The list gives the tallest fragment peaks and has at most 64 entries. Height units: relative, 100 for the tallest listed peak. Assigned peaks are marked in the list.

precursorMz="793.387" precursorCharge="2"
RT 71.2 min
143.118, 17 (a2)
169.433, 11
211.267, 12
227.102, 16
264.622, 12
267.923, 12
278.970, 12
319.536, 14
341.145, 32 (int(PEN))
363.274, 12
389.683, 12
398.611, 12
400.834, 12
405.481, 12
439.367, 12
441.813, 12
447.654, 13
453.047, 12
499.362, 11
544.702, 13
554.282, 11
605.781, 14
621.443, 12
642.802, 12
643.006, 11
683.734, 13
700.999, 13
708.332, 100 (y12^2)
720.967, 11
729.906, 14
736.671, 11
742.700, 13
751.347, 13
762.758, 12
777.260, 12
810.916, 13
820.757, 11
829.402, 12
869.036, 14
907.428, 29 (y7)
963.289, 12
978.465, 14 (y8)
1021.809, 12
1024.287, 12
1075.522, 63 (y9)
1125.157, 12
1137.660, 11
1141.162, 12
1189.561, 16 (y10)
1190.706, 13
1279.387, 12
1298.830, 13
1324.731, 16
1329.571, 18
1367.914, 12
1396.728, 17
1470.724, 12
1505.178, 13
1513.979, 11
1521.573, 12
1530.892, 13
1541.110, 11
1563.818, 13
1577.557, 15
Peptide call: AVPENPAGYSYYVR, 0.90
PTMs: none | Elemental formula: C73H104N18O22 | Monoisotopic mass: 1584.7573 Da | Bonds covered: 5 of 13 | Source protein: Uncharacterized protein (CHLRE_06g278169v5, A8J927) | Protein positions: 259-272 | Species: Chlamydomonas reinhardtii | Precursor neutral mass: 1584.759 Da | Residues the ladder does not order: A1-V2, P3-E4, G8-R14

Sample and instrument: Taxon: Chlamydomonas reinhardtii. Recorded for this sample: material: soluble secretome of mating gametes; extract: SDS-PAGE gel slice, tryptic digest. The proteins were cleaved with trypsin. Recorded on Orbitrap Fusion.